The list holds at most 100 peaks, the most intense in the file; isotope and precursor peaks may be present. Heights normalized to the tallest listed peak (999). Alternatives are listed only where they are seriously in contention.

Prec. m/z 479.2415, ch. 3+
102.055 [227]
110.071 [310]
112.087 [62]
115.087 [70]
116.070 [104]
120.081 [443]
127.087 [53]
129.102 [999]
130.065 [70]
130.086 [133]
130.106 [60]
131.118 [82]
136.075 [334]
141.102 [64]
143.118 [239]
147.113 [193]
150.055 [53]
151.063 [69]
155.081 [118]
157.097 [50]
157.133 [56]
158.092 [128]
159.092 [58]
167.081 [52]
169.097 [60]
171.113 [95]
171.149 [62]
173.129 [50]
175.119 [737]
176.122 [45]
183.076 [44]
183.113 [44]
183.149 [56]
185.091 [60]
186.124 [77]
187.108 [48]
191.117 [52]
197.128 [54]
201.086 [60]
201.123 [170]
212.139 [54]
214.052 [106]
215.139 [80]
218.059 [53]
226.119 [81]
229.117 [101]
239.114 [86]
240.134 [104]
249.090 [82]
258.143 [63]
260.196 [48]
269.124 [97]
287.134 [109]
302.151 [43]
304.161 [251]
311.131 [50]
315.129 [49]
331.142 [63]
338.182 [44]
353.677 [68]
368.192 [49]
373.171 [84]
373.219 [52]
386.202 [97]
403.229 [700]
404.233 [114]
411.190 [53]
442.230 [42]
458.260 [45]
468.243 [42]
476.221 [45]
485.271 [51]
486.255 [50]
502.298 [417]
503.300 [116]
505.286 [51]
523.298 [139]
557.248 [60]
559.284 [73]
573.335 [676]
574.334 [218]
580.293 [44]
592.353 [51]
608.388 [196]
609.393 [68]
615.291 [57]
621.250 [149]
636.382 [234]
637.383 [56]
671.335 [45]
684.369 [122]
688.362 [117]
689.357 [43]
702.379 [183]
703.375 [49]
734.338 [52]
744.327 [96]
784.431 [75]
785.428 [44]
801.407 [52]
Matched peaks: 175.12: y1 | 304.16: y2 | 403.23: y3 | 502.30: y4 | 573.34: y5 | 702.38: y6 | 249.09: b2 | 621.25: b5 | 311.13: b5++ | 734.34: b6 | 158.09: y1-NH3 | 287.13: y2-NH3 | 386.20: y3-NH3 | 485.27: y4-NH3 | 684.37: y6-H2O | 185.09: b2-CH4SO | 442.23: b4-CH4SO | 373.17: int(KED) | 486.26: int(KEDL) | 102.06: imm E | 112.09: imm R-NH3 | 176.12: y1 M+1 | 404.23: y3 M+1 | 503.30: y4 M+1 | 574.33: y5 M+1
Assignment: TM[Oxidation]KEDLEAVVER 99%
Formula: C59H102N16O23S
Mass error: +0.2 ppm
Observed mass: 1434.703 Da
Order taken from the database: T1-M2, K3-D5

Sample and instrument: The sample derives from Homo sapiens. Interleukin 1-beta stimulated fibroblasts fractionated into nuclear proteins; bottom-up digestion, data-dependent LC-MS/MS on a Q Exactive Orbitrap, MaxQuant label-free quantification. Sample details: material: fibroblast cells; treatment: interleukin 1-beta; extract: nuclear protein fraction; method: data-dependent LC-MS/MS, Q Exactive, label-free. The protein sample was treated with trypsin for digestion. Precursor fragmentation: HCD.